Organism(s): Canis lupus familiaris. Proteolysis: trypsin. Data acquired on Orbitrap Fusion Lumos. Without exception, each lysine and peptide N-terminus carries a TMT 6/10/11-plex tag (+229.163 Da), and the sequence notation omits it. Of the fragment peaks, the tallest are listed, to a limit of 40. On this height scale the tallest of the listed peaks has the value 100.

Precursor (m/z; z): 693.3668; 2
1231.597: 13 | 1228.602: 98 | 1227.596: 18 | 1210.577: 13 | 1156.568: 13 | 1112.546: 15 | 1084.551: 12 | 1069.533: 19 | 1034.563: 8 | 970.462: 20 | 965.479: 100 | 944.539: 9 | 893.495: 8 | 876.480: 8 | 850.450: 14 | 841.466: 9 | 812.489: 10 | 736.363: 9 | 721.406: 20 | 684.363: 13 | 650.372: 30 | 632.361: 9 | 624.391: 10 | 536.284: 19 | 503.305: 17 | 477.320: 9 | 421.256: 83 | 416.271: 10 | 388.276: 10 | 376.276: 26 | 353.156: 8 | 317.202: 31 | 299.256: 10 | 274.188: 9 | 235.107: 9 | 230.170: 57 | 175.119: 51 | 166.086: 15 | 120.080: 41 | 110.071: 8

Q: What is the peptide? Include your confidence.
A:
- SVSFAEDFVR | very strong

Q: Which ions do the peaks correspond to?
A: 965.479 b7 | 421.256 y3 | 230.170 tag ion | 175.119 y1 | 120.080 imm F | 317.202 b1 | 650.372 b4 | 970.462 y8 | 721.406 b5 | 1069.533 y9 | 536.284 y4 | 503.305 b3 | 1112.546 b8 | 850.450 b6 | 684.363 p-H2O^2 | 1084.551 a8 | 388.276 a2 | 416.271 b2 | 274.188 y2 | 632.361 b4-H2O | 736.363 y6 | 235.107 internal-SF